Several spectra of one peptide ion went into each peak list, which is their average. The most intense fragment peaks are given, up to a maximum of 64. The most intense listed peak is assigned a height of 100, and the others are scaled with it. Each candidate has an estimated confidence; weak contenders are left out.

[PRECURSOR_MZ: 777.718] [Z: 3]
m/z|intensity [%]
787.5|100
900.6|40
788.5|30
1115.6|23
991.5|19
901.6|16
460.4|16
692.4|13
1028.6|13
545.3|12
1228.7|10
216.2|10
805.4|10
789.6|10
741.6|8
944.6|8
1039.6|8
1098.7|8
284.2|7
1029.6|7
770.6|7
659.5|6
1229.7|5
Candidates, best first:
1. DHEYM(ox)LNALLSQLGSNPASVR [0.99]
PTMs: oxidation on M5; Molecular formula: C99H159N29O34S; Calculated monoisotopic mass: 2330.1325 Da; Intensity explained: 79%
Identified fragments: 787.5 (y(8)), 900.6 (y(9)), 788.5 (y(8) isotope), 1115.6 (y(11)), 901.6 (y(9) isotope), 460.4 (b(7)^2+), 692.4 (b(5)), 1028.6 (y(10)), 545.3 (b(4)), 1228.7 (y(12)), 805.4 (b(6)), 1098.7 (y(11)-NH3), 770.6 (y(8)-NH3), 1229.7 (y(12) isotope)

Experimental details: The biological material was derived from Zea mays. Spectra were acquired by HCD fragmentation. MS2 resolution: low (0.5 m/z tolerance).